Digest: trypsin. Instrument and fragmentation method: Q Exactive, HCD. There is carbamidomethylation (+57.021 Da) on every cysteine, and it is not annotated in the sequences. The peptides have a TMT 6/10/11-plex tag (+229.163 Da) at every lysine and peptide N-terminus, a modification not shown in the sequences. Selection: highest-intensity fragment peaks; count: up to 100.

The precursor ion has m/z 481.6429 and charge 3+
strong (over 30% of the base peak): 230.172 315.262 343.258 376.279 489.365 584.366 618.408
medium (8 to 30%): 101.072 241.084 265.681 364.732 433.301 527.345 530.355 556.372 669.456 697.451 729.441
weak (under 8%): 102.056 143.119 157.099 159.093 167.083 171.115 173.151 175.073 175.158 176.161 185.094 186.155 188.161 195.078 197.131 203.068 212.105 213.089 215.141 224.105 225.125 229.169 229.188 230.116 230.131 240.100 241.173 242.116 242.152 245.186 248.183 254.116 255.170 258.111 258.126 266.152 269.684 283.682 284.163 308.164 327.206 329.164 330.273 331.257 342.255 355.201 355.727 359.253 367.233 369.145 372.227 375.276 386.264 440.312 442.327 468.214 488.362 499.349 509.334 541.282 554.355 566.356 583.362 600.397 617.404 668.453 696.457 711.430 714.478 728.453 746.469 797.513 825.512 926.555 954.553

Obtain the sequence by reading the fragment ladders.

Given a precursor m/z of 481.6429 and a charge of 3+, the neutral mass equals 1441.907 Da.

Take water plus a proton (19.018) as the start and read the y series from the C-terminus:
y1 376.279: +357.261 = K(+229.16)
y2 489.365: +113.086 = L/I
y3 618.408: +129.043 = E
y4 746.469: +128.061 = Q
From the last y ion to the intact peptide (MH+): 696.45 = residues left unassigned

Stepping through the b ions from the N-terminus, beginning from a proton (1.007):
b1 343.258: +342.251 = L/I with the terminal +229.16
b2 440.312: +97.054 = P
b3 527.345: +87.033 = S
b4 584.366: +57.021 = G
b5 697.451: +113.085 = L/I
b6 825.512: +128.061 = Q
b7 954.553: +129.041 = E
The last b ion falls 470.35 short of MH+ minus water, which corresponds to a gap that fits K(+229.16) + L/I (order open)

Peptide: IPSGLQELK | calculated mass: 1441.891 Da. Caveat: nothing in these steps tells L from I.

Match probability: 0.99
Assignments: y(1) = 376.28, y(2) = 489.37, y(2)++ = 245.19, y(3) = 618.41, y(4) = 746.47, b(1) = 343.26, b(2) = 440.31, b(3) = 527.35, b(4) = 584.37, b(5) = 697.45, b(6) = 825.51, b(7) = 954.55, y(1)-NH3 = 359.25, y(3)-H2O = 600.40, y(4)-H2O = 728.45, y(4)-NH3 = 729.44, y(4)-H2O++ = 364.73, b(3)-H2O = 509.33, b(4)-H2O = 566.36, a(1) = 315.26, a(3) = 499.35, a(4) = 556.37, a(5) = 669.46, a(6) = 797.51, a(7) = 926.56, internal GL-CO = 143.12, internal PS-CO = 157.10, internal PS-H2O = 167.08, internal GL = 171.12, internal PS = 185.09, internal PSG-H2O = 224.11, internal QE-CO = 230.12, internal QE-H2O = 240.10, internal PSG = 242.12, internal LQ = 242.15, internal QE = 258.11, internal PSGL = 355.20, imm. Q = 101.07, imm. E = 102.06, tag ion = 230.17